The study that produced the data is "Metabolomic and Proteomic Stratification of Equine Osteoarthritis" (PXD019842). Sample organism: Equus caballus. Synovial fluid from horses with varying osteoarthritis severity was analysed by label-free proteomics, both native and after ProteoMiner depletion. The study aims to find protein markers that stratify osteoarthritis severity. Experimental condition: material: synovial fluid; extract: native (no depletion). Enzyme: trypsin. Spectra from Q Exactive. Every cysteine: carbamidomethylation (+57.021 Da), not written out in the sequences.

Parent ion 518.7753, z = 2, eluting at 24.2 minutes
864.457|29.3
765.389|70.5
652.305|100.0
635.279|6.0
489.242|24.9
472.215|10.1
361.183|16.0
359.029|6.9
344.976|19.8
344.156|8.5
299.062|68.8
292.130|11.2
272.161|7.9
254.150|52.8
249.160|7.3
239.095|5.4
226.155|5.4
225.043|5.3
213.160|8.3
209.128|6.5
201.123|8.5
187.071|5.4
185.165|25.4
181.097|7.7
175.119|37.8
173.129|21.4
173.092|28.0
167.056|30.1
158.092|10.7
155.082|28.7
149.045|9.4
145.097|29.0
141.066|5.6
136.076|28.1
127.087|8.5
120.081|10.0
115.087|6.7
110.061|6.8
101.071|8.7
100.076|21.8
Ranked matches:
1) ATVIYQGER (0.99)
Modified residues: none
Error: +1.1 ppm
Explained intensity: 71%
Bond coverage: 6 of 8
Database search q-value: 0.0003
Protein match: Beta-2-glycoprotein 1 (APOH, F6Z041)
Protein positions: 271-279
Measured neutral mass: 1035.536 Da
Annotation: 101.07 (Q immonium), 136.08 (Y immonium), 145.10 (a2), 155.08 (b2-H2O), 158.09 (y1-NH3), 173.09 (b2), 173.13 (int(TV-CO)), 175.12 (y1), 185.17 (int(VI-CO)), 187.07 (int(GE)), 201.12 (int(TV)), 213.16 (int(VI)), 254.15 (b3-H2O), 272.16 (b3), 292.13 (int(YQ)), 344.16 (y3-NH3), 361.18 (y3), 472.22 (y4-NH3), 489.24 (y4), 635.28 (y5-NH3), 652.31 (y5), 765.39 (y6), 864.46 (y7)